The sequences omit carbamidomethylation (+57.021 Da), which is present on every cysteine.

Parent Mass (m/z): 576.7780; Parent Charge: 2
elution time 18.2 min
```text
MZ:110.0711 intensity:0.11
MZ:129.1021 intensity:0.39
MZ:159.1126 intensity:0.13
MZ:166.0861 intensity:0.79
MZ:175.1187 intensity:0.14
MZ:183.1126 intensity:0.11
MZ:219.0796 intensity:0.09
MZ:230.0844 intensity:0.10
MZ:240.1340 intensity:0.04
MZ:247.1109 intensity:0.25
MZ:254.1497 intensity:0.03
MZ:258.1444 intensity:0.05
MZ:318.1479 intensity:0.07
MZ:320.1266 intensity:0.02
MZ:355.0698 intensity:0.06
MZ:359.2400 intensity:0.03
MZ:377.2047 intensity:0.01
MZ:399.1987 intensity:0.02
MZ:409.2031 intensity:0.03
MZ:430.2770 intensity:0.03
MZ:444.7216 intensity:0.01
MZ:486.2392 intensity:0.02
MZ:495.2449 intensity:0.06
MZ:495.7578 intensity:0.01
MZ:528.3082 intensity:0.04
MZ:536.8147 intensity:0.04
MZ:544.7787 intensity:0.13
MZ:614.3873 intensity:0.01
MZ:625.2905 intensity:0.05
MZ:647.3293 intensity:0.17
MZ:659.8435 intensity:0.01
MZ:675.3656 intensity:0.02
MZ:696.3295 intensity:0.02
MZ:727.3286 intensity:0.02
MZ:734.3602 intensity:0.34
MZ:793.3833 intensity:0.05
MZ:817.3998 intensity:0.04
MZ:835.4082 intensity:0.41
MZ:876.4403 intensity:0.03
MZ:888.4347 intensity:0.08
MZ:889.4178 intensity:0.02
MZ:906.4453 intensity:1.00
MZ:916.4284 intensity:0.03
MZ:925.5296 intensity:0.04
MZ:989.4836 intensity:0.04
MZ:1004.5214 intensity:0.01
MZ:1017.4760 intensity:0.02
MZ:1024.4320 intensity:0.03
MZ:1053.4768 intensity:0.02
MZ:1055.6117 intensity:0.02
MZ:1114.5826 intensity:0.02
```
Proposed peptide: VM[Oxidation]ATSGCAAIR, near certain
Mods: oxidation on M2
Monoisotopic mass: 1151.5427 Da
Intensity explained: 57%
Bonds covered: 8 of 10
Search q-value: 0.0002
From protein: CLIP-associating protein 2 (CLASP2, O75122)
Taxon: Homo sapiens
Observed mass: 1151.541 Da
Residues the ladder does not order: G6-C7, A9-I10
Explained peaks: y1 at 175.1187, y3 at 359.2400, y4 at 430.2770, y6 at 647.3293, y7 at 734.3602, y8 at 835.4082, y9 at 906.4453, y10 at 1053.4768, b2 at 247.1109, b3 at 318.1479, y8-H2O at 817.3998, y8-H2O(2+) at 409.2031, y9-H2O at 888.4347, y9-NH3 at 889.4178, y9-H2O(2+) at 444.7216, y10-CH4SO at 989.4836, b2-CH4SO at 183.1126, b3-CH4SO at 254.1497, p-CH4SO(2+) at 544.7787, M[Oxidation]A internal at 219.0796, M[Oxidation]AT internal at 320.1266

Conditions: Sampled organism(s): Homo sapiens. The proteins had been digested by trypsin. Acquired with HCD fragmentation.